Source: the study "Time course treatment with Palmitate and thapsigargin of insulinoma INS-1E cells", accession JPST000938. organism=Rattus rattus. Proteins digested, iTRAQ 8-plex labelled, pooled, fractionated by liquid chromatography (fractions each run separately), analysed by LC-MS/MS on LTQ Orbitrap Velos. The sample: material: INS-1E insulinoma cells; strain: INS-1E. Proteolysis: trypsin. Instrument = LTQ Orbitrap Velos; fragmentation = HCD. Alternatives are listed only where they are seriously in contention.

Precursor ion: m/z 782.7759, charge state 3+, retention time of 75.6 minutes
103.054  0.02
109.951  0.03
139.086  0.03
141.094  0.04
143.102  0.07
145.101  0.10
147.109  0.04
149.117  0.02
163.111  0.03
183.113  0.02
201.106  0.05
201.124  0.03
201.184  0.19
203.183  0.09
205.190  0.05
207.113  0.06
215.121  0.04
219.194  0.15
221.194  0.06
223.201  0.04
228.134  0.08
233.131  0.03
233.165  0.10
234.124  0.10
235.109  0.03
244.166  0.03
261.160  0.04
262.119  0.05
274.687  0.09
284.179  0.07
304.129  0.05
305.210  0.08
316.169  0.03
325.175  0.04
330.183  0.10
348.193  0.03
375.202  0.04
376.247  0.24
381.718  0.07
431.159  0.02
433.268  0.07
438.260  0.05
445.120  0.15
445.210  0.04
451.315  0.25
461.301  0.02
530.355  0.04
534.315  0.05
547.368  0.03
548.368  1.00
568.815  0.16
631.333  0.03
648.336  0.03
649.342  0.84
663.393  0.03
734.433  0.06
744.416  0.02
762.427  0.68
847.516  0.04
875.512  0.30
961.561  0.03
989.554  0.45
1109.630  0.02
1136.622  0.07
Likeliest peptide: (itraq8)-GEGTLNLPWDQPALVK(itraq8), 65%; alternatively (itraq8)-GEGTLLNPWDQPALVK(itraq8), 25%
Precursor neutral mass: 2345.306 Da
Fragment matches under the best match:
305.210 cleaved tag
451.315 y1
631.333 b4-H2O
649.342 b4
734.433 a5
744.416 b5-H2O
762.427 b5
961.561 a7
989.554 b7